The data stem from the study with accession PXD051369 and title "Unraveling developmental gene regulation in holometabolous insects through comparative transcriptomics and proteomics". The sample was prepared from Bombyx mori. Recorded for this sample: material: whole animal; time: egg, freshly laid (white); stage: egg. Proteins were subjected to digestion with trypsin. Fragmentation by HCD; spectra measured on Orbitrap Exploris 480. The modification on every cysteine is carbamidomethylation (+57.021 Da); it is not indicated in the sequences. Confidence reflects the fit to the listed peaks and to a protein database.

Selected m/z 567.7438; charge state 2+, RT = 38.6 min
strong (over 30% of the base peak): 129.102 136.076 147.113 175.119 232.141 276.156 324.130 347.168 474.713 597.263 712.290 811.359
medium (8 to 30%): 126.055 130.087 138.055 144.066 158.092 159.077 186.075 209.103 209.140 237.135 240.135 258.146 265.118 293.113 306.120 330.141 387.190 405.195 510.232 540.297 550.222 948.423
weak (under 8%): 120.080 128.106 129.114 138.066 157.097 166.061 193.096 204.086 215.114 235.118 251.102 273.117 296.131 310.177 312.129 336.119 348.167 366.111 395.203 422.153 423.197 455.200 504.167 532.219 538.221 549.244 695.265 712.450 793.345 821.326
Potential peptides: {"DAHVDSYGDR": "high"}
Modifications: none | Error: -0.6 ppm | Matched intensity: 59% | Bond coverage: 7 of 9 | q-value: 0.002 | Residues whose order the peaks leave open: D1-A2, G8-D9
Explained peaks: [(129.114, "imm. R"), (136.076, "imm. Y"), (158.092, "y1-NH3"), (159.077, "a2"), (175.119, "y1"), (209.103, "int(AH)"), (209.140, "int(HV-CO)"), (237.135, "int(HV)"), (251.102, "int(SY)"), (273.117, "y2-NH3"), (306.120, "b3-H2O"), (324.130, "b3"), (330.141, "y3-NH3"), (336.119, "int(YGD)"), (347.168, "y3"), (395.203, "a4"), (423.197, "b4"), (474.713, "y8++"), (510.232, "y4"), (538.221, "b5"), (597.263, "y5"), (695.265, "y6-NH3"), (712.290, "y6"), (793.345, "y7-H2O"), (811.359, "y7"), (948.423, "y8")]